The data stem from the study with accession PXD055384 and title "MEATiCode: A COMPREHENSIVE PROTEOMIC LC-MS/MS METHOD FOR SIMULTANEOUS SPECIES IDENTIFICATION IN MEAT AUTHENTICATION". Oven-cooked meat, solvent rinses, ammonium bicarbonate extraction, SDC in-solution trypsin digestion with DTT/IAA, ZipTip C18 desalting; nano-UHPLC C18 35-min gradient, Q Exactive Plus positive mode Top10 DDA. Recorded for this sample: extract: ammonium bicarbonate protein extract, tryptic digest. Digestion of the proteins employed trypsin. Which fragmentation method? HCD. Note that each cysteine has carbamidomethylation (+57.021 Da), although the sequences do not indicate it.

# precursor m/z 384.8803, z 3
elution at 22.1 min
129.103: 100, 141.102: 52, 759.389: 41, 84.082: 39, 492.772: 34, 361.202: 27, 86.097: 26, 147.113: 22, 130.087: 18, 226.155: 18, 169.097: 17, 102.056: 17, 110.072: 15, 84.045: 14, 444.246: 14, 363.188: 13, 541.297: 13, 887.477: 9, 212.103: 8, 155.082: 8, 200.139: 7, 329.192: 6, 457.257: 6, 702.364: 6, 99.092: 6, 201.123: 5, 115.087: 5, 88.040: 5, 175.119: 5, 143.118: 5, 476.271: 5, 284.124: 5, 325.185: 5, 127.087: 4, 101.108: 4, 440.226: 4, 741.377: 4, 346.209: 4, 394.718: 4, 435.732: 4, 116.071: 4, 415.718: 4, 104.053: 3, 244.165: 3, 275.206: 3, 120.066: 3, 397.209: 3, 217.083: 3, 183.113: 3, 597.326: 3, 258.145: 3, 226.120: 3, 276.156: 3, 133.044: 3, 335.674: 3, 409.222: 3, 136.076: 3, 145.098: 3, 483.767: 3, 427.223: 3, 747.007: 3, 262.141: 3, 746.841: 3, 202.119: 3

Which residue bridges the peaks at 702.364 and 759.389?
For a gap of 57.025, the match is glycine (G), with residue mass 57.021.

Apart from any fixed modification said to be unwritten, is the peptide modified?
No, none.

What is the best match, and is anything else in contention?
1. APPKGPEISEK, probability 99%

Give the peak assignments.
ion	m/z
Imm-E-H2O	84.05
Imm-K-NH3	84.08
Imm-L/I	86.10
Imm-K	101.11
Imm-E	102.06
internal GP-CO	127.09
y1-H2O	129.10
y1-NH3	130.09
a2	141.10
y1	147.11
internal GP	155.08
b2	169.10
internal IS-H2O	183.11
internal IS	201.12
internal SE	217.08
internal PK	226.16
y2-H2O	258.15
y2	276.16
internal GPE	284.12
y10^3+	361.20
y3	363.19
internal GPEI	397.21
y8-NH3^2+	435.73
y8^2+	444.25
y4	476.27
y9-H2O^2+	483.77
y9^2+	492.77
y10^2+	541.30
y6	702.36
y7-H2O	741.38
y7	759.39
y8	887.48